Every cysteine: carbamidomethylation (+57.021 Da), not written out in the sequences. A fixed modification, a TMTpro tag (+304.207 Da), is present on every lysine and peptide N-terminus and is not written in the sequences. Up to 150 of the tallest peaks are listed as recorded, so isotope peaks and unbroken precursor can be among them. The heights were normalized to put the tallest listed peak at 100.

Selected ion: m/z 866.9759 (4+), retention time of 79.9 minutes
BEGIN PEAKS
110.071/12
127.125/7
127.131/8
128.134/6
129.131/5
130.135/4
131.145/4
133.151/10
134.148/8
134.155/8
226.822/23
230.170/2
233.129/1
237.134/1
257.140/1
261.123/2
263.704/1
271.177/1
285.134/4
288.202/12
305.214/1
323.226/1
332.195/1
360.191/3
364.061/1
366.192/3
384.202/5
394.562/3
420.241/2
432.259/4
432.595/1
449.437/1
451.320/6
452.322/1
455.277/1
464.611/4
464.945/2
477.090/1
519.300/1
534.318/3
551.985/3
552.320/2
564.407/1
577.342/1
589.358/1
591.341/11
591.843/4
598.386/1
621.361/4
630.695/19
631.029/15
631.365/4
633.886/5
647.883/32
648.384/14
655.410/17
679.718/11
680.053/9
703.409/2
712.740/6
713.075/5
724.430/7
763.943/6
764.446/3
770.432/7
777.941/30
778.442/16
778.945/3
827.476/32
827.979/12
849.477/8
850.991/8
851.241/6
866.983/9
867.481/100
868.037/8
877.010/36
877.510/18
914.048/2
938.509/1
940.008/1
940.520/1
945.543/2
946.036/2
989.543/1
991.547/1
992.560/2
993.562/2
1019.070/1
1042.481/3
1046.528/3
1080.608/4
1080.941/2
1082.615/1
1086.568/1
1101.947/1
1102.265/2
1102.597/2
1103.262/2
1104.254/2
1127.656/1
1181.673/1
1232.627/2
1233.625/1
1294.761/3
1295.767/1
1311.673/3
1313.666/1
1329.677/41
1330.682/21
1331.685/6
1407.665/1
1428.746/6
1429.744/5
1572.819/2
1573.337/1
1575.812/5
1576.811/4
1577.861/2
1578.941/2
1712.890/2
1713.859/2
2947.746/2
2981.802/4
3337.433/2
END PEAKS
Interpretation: NKSENLPYVVHFVPSVTYEHIDLR
Match probability: 0.99
Mods: only the fixed ones; Molecular formula: C147[13C]14H248N36[15N]4O44; Theoretical neutral mass: 3463.8749 Da; Matched intensity: 61%; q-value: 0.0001; Neutral mass: 3463.874 Da; Order not fixed by the main ion series: N1-E4, P7-Y8, S15-V16, T17-D22, L23-R24
Assignments: 288.20 = y2 +LR, 1046.53 = y8, 1232.63 = y10 +SV, 1329.68 = y11 +P, 1428.75 = y12 +V, 1575.81 = y13 +F, 534.32 = b4++, 1181.67 = b5 +N, 591.34 = b5++, 1294.76 = b6 +L, 647.88 = b6++, 777.94 = b8++ +PY, 827.48 = b9++ +V, 877.01 = b10++ +V, 945.54 = b11++ +H, 630.70 = b11+++, 1019.07 = b12++ +F, 679.72 = b12+++, 712.74 = b13+++ +V, 271.18 = y2-NH3, 1311.67 = y11-H2O, 233.13 = int. PY-CO, 237.13 = int. VH, 257.14 = int. HF-CO, 261.12 = int. PY, 285.13 = int. HF, 360.19 = int. PYV, 384.20 = int. VHF, 110.07 = imm(H), 305.21 = intact tag, 127.13 = reporter, 127.13 = reporter, 128.13 = reporter, 129.13 = reporter, 130.14 = reporter, 131.15 = reporter, 133.15 = reporter, 134.15 = reporter, 134.16 = reporter, 591.84 = b5++ isotope, 631.03 = b11+++ isotope, 631.37 = b11+++ 2nd isotope, 648.38 = b6++ isotope, 680.05 = b12+++ isotope, 713.08 = b13+++ isotope, 778.44 = b8++ isotope, 778.95 = b8++ 2nd isotope, 827.98 = b9++ isotope, 877.51 = b10++ isotope, 946.04 = b11++ isotope, 1233.63 = y10 isotope, 1295.77 = b6 isotope, 1330.68 = y11 isotope, 1331.69 = y11 2nd isotope, 1429.74 = y12 isotope, 1576.81 = y13 isotope

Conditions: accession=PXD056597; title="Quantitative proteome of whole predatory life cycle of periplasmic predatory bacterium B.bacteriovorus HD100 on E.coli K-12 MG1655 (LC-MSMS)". The specimen is from Bdellovibrio bacteriovorus HD100. Experimental condition: strain: HD100 and K-12 MG1655; material: cell pellet; genotype: wild type; medium: Ca/HEPES buffer. The protease used was trypsin. The experiment used Orbitrap Fusion Lumos as its mass spectrometer.